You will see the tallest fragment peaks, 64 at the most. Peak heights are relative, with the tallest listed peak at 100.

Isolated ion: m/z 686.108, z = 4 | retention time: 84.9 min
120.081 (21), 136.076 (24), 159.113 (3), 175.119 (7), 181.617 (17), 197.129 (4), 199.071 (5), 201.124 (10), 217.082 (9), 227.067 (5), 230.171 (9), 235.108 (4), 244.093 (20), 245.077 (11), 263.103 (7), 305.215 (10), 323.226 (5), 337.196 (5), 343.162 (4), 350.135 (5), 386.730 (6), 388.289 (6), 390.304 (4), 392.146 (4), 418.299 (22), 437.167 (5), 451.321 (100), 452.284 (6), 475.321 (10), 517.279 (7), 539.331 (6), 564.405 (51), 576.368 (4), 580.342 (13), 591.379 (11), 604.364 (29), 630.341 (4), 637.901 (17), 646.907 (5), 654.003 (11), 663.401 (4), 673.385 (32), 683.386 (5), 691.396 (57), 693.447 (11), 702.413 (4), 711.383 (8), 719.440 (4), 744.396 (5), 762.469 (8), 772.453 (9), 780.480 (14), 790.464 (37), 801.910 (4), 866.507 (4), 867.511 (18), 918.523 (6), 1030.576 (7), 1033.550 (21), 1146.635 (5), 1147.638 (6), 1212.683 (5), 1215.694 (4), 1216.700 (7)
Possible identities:
#1 [TMTpro]-LGESVQDLSSFDEYSSELK[TMTpro] - 99%
Formula: C108[13C]14H191N23[15N]4O43 | Calculated mass: 2740.3940 Da | Explained intensity: 76% | Source protein: V-type proton ATPase subunit H (Atp6v1h, Q8BVE3) | Taxon: Mus musculus
Peak labels: F immonium (120.081) | Y immonium (136.076) | int(ES-H2O) (199.071) | int(LS) (201.124) | int(ES) (217.082) | int(DE-H2O) (227.067) | int(SF) (235.108) | int(QD) (244.093) | int(DE) (245.077) | int(FD) (263.103) | whole tag (305.215) | int(VQD) (343.162) | int(SFD) (350.135) | a1 (390.304) | int(FDE) (392.146) | b1 (418.299) | int(SSFD) (437.167) | y1 (451.321) | b2 (475.321) | y2 (564.405) | a3 (576.368) | b3 (604.364) | a4 (663.401) | b4-H2O (673.385) | b4 (691.396) | y3 (693.447) | y4-H2O (762.469) | b5-H2O (772.453) | y4 (780.480) | b5 (790.464) | y5 (867.511) | b6 (918.523) | y6 (1030.576) | b7 (1033.550) | b8 (1146.635) | b8 M+1 (1147.638)

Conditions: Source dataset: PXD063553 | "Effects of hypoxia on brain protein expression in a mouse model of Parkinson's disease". organism=Mus musculus. For digestion, trypsin was used. The fragmentation method was HCD.